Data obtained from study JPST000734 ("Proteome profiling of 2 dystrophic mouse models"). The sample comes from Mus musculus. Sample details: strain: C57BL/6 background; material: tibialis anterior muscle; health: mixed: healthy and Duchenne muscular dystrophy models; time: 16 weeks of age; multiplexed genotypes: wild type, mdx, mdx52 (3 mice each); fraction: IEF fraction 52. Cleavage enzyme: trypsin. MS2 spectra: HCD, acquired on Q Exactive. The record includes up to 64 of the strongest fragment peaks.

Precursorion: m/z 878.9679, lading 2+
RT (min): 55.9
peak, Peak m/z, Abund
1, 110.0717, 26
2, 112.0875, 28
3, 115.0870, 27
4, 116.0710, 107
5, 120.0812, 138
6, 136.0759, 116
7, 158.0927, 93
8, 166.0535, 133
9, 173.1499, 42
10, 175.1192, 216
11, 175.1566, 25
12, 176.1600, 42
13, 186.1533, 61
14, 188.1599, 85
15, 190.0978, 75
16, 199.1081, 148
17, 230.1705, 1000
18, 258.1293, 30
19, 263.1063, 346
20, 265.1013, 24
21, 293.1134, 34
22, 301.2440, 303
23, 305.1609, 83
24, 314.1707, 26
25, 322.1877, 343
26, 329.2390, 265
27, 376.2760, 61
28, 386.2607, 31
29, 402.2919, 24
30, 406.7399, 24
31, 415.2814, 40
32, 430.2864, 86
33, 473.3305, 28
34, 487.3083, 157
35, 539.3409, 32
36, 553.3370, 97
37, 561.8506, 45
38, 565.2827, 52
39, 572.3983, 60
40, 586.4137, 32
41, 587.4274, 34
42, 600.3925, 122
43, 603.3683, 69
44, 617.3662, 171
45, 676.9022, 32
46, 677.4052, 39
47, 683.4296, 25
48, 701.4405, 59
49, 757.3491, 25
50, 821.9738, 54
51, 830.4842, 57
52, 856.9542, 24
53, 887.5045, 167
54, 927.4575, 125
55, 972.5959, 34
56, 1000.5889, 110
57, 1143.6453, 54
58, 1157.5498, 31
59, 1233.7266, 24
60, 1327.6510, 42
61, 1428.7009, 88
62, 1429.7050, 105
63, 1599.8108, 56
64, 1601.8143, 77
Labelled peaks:
112.0875 immonium R-NH3
120.0812 immonium F
136.0759 immonium Y
158.0927 y1-NH3
175.1192 y1
230.1705 cleaved tag
293.1134 internal YE
301.2440 a1
305.1609 y2-NH3
314.1707 internal GLE[Methyl]
322.1877 y2
329.2390 b1
402.2919 a2
430.2864 b2
487.3083 b3
572.3983 a4
600.3925 b4
683.4296 b5-H2O
701.4405 b5
757.3491 y5
830.4842 b6
887.5045 b7
927.4575 y7
972.5959 a8
1000.5889 b8
1143.6453 b9
1157.5498 y9
1327.6510 y11
1428.7009 y12
1429.7050 y12 M+1
Best candidate: [TMT6plex]-VTGLTEGLE[Methyl]YEFR (fairly high, 85%)
Modifications: a TMT 6/10/11-plex tag on the N-terminus and methylation on E9
Theoretical neutral mass: 1755.9246 Da
Precursor error: -1.9 ppm
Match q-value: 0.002
Protein's organism: Mus musculus
Residues whose order the peaks leave open: Y10-E11